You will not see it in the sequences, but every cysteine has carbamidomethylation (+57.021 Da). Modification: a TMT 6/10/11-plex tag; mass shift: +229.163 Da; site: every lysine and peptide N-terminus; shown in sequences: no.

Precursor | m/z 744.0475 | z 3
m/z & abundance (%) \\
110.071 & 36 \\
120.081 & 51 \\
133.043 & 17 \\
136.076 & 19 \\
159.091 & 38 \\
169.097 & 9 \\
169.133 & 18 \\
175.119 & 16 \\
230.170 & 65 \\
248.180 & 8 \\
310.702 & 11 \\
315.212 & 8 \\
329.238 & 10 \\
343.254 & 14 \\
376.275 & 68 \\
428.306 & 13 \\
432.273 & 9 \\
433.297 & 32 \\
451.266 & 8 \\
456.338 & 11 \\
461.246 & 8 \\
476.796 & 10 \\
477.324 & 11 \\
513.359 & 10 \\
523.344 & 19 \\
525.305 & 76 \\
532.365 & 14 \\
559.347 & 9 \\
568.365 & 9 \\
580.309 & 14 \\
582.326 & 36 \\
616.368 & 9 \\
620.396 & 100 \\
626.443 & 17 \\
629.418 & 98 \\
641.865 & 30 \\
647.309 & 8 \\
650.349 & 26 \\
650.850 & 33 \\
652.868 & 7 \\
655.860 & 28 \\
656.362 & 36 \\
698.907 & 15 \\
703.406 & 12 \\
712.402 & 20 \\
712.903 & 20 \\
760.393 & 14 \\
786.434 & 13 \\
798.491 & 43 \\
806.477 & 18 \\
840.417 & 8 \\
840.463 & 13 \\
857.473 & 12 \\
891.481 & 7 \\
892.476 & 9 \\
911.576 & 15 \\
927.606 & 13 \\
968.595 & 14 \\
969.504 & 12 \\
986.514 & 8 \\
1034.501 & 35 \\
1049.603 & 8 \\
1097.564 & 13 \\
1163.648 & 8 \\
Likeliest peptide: VVMGSSEDVQEFLEIYR
How sure: near certain
Explained intensity: 21%
Bond coverage: 12 of 16
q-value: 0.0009
Source protein: Fructose-1,6-bisphosphatase 1 (Fbp1, Q9QXD6)
Residues: 317-333
Organism: Mus musculus
Measured neutral mass: 2229.121 Da
Matched peaks: F immonium 120.08; Y immonium 136.08; y1 175.12; whole tag 230.17; b1 329.24; b2 428.31; y3 451.27; b3 559.35; y4 580.31; b4 616.37; b5 703.41; y6 840.46; y7 969.50; b8 1034.50; y8 1097.56

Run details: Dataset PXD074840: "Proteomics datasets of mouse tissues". The sample analysed here came from Mus musculus. Sample details: strain: C57BL/6N; sex: male and female mixed in TMT set. Enzyme used for proteolysis: trypsin. Run on Orbitrap Exploris 240, fragmented with HCD.